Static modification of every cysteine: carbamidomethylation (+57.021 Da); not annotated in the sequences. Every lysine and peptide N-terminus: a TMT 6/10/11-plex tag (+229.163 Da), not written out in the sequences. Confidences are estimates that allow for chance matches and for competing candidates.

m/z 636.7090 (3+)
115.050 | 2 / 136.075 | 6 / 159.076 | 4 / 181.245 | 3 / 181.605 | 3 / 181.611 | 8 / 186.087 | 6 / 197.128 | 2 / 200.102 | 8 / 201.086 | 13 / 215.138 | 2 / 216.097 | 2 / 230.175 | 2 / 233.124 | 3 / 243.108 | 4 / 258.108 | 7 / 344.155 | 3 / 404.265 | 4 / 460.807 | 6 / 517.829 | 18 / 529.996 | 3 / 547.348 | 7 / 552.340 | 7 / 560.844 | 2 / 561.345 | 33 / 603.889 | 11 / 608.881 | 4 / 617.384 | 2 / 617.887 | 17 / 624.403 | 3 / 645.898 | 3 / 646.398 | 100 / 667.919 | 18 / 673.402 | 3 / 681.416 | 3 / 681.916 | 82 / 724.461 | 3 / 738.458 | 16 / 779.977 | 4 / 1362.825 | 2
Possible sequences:
* KGYINSLGALTGGQA 99%
Molecular formula: C79[13C]8H144N20[15N]2O25 | Calculated monoisotopic mass: 1907.0882 Da | Precursor mass error: +8.9 ppm | Intensity explained: 76% | Peptide ends: one end was not made by the enzyme
Ion assignments:
mz,ion
404.27,b3++
460.81,b4++
517.83,b5++
561.35,b6++
617.89,b7++
646.40,b8++
1362.83,b9
681.92,b9++
738.46,b10++
201.09,y2-NH3
258.11,y3-NH3
552.34,b6-H2O++
608.88,b7-H2O++
673.40,b9-NH3++
779.98,b11-H2O++
115.05,internal-GG
136.08,imm(Y)

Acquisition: This sample is of Escherichia coli origin. The sample: strain: DH5-alpha; material: cell lysate digest; medium: LB broth. Digestion: trypsin. Instrument: Orbitrap Fusion, HCD.